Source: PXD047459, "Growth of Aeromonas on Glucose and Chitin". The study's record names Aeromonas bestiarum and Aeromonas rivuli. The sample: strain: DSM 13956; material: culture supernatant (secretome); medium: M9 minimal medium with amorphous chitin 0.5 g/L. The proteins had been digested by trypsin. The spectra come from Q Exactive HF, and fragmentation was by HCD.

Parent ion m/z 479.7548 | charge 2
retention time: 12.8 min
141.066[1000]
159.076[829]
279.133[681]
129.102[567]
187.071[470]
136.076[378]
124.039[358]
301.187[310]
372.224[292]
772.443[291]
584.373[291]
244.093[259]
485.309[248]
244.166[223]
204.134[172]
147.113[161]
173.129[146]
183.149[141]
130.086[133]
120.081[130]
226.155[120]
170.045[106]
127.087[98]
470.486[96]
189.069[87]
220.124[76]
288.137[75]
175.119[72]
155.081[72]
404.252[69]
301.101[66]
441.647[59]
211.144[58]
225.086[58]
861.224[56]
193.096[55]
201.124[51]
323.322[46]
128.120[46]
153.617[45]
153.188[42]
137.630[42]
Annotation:
a2: 159.076
y1-H2O: 129.102
b2: 187.071
y3: 301.187
y4: 372.224
y8: 772.443
y6: 584.373
b3: 244.093
y5: 485.309
y2: 244.166
y1: 147.113
y1-NH3: 130.086
y2-H2O: 226.155
GP-CO internal: 127.087
GM internal: 189.069
GMV internal: 288.137
GP internal: 155.081
Candidates:
#1 GEGMVLAGPK | 99%
Monoisotopic mass: 957.4954 Da; Precursor mass error: -0.3 ppm; Matched intensity: 53%; Backbone bonds with an ion: 8 of 9; Precursor neutral mass: 957.495 Da; Residues the ladder does not order: G1-E2